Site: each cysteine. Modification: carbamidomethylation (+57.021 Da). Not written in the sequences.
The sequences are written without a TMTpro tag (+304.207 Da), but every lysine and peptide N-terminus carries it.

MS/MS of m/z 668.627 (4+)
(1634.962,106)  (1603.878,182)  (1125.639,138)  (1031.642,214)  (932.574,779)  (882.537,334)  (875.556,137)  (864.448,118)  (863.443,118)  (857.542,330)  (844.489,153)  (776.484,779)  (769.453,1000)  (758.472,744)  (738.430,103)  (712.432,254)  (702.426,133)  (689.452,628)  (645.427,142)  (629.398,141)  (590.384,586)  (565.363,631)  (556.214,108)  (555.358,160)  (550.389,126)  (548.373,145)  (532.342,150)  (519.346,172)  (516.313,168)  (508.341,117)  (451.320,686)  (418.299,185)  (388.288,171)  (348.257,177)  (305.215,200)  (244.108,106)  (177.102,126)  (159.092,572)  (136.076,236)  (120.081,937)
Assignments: 769.45 y4, 120.08 F immonium, 776.48 b5, 932.57 b7, 758.47 b5-H2O, 451.32 y1, 565.36 y2, 689.45 b4, 590.38 b3, 159.09 W immonium, 882.54 y5, 857.54 b6-H2O, 712.43 y3, 1031.64 b8, 305.22 intact tag, 418.30 b1, 1603.88 b14, 519.35 b2, 1125.64 y7, 875.56 b6, 244.11 int(GW)
Call: LTAVSVGVQGSGWGWLGFNK (99%)
Modifications: only the fixed ones; Chemical formula: C112[13C]14H193N27[15N]4O32; Share of listed intensity explained: 78%; Bonds covered: 15 of 19; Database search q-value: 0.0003; Protein: Superoxide dismutase [Mn], mitochondrial (Sod2, P07895); Protein positions: 135-154; Organism: Rattus norvegicus; Order not shown by the fragments: Q9-W13

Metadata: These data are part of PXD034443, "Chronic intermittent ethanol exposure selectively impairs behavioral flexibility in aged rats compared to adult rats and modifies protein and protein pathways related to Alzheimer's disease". The biological source of the sample is Rattus norvegicus. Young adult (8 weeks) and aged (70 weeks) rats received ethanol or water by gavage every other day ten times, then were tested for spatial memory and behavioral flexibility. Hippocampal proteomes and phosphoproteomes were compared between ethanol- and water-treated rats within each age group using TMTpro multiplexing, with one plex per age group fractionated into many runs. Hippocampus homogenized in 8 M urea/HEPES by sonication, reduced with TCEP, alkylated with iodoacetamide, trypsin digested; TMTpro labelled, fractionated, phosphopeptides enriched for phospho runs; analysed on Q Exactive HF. Conditions of this sample: material: hippocampus; time: young adult (8 weeks old at start); tmt mix: ethanol gavage and water gavage rats; fraction: 4. The digest was prepared with trypsin. Which instrument? Q Exactive HF.